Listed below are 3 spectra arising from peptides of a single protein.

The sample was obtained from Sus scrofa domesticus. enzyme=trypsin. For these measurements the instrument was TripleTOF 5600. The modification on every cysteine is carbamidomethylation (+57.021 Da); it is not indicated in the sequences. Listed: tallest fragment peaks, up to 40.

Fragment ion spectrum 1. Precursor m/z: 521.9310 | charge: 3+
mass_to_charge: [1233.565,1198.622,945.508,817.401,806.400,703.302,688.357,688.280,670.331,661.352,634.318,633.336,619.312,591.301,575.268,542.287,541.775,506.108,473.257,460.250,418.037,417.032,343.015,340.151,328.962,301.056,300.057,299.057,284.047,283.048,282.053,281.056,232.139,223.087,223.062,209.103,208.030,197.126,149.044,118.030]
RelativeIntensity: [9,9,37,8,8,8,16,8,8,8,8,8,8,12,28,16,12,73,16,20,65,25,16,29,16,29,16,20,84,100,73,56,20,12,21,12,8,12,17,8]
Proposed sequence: (-17.03)-QLDAAHKELDEVGR
Confidence in the match: 99%
Could also be: n/a
Assignments:
a2 197.126
y2 232.139
b3 340.151
y4 460.250
y8++ 473.257
y9++ 541.775
y5 575.268
y12++ 670.331
y6 688.357
y7 817.401
y8 945.508
b11 1233.565

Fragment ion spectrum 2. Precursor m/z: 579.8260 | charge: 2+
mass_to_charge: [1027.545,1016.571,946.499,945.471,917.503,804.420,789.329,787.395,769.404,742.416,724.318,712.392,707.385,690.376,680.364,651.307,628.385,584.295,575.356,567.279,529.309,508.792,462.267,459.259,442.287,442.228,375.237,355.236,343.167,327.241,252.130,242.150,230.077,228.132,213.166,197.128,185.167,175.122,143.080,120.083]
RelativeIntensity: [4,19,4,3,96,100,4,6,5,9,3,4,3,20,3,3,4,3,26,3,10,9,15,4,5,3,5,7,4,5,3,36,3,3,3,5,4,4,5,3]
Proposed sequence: AAVLNDLSSLR
Confidence in the match: 99%
Could also be: n/a
Assignments:
b2 143.080
y1 175.122
int ND 230.077
b3 242.150
a4 327.241
b4 355.236
y3 375.237
int VLND 442.228
y8++ 459.259
y4 462.267
y9++ 508.792
b6-NH3 567.279
y5 575.356
b6 584.295
b7-NH3 680.364
y6 690.376
y7-NH3 787.395
y7 804.420
y8 917.503
y9 1016.571

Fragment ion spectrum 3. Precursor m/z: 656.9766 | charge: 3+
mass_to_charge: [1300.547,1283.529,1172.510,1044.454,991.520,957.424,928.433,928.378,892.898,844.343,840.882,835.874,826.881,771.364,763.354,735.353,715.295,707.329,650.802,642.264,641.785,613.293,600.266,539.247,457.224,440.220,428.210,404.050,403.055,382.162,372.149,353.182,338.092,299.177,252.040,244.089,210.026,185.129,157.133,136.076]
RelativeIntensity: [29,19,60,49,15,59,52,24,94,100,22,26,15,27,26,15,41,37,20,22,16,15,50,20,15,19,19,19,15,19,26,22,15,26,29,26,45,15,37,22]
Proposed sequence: LANEQLQQSLEDCQHR
Confidence in the match: 99%
Could also be: n/a
Assignments:
a2 157.133
b2 185.129
b3 299.177
int NEQ 372.149
b4 428.210
b5-NH3 539.247
y4 600.266
y10-H2O++ 641.785
y10-NH3++ 642.264
y10++ 650.802
y11++ 707.329
y5 715.295
y12++ 771.364
y13-H2O++ 826.881
y13++ 835.874
y6 844.343
y14++ 892.898
y15++ 928.433
y7 957.424
y8 1044.454
y9 1172.510
y10-NH3 1283.529
y10 1300.547

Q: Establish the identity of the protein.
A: Centrosomal protein 135 (CEP135, A0A8D0IB09).

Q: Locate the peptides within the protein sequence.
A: LANEQLQQSLEDCQHR (671-686), QLDAAHKELDEVGR (798-811), AAVLNDLSSLR (968-978).

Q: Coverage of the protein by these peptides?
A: 41 of 1139 residues; coverage 4%.